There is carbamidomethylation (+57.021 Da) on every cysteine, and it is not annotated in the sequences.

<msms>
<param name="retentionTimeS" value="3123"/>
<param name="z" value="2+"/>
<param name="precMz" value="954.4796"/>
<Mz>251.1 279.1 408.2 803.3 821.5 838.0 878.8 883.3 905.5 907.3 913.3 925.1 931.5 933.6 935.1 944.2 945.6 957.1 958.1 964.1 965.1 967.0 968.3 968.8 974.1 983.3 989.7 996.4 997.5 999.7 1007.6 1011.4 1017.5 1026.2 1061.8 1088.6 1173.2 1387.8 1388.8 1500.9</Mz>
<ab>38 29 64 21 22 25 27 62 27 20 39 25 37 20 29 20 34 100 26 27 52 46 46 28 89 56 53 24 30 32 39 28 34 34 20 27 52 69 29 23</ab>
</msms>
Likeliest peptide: DYEIGEIEDLVEDLKK 90%
Mods: none
Elemental formula: C84H134N18O32
Monoisotopic mass: 1906.9412 Da
Share of listed intensity explained: 23%
Cleavages seen: 4 of 15
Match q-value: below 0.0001
Protein: A-type ATP synthase subunit I (Nmar_1693, A9A2R2)
Position in protein: 88-103
Residues whose order the peaks leave open: D1-Y2, G5-I7, E8-K16
What each peak is:
251.1: a(2)
279.1: b(2)
408.2: b(3)
931.5: b(8)-H2O
945.6: precursor-H2O^2+
1088.6: y(9)
1387.8: y(12)
1388.8: y(12) 13C
1500.9: y(13)

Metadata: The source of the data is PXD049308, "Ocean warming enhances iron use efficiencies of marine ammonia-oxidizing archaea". The sample is from Nitrosopumilus maritimus SCM1. Experimental condition: strain: SCM1; material: whole cells; medium: trace metal clean medium with 1 mM ammonia. The sample was digested using trypsin. Acquisition instrument: Orbitrap Fusion. Fragment tolerance: 0.5 m/z.